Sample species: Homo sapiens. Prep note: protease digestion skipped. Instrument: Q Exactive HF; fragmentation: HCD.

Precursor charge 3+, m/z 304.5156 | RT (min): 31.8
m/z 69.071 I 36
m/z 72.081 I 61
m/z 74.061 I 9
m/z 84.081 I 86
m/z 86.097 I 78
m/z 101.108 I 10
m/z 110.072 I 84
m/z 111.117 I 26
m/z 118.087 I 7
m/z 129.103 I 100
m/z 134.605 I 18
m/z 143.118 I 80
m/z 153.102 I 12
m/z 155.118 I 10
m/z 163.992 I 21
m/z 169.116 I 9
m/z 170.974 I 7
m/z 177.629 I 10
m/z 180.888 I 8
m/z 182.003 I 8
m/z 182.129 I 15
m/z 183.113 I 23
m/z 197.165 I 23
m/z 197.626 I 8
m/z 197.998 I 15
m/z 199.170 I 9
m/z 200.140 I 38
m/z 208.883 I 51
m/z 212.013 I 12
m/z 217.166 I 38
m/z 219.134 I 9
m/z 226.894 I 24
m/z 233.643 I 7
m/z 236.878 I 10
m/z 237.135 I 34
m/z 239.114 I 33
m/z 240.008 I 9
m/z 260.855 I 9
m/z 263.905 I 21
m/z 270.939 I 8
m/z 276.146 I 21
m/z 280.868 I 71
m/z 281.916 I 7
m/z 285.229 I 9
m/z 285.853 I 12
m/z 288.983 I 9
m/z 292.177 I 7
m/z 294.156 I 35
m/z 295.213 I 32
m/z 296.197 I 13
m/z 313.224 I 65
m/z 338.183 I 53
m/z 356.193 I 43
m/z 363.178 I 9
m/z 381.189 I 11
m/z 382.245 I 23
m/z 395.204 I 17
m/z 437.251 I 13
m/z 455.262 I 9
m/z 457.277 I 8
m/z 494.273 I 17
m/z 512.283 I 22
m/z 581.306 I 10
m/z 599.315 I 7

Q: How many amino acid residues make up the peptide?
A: Residue count: 9.

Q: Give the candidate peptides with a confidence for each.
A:
1. KAISGVHTV - 99%

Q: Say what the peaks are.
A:
imm V 72.081
imm T 74.061
imm K-NH3 84.081
imm L/I 86.097
a1 101.108
imm H 110.072
y1 118.087
b2-H2O 182.129
b2-NH3 183.113
b2 200.140
y2 219.134
int. VH 237.135
int. HT 239.114
a3 285.229
int. GVH 294.156
b3-H2O 295.213
b3-NH3 296.197
b3 313.224
y3-H2O 338.183
y3 356.193
int. SGVH 381.189
b4-H2O 382.245
int. GVHT 395.204
y4-H2O 437.251
y4 455.262
b5 457.277
y5-H2O 494.273
y5 512.283
y6-H2O 581.306
y6 599.315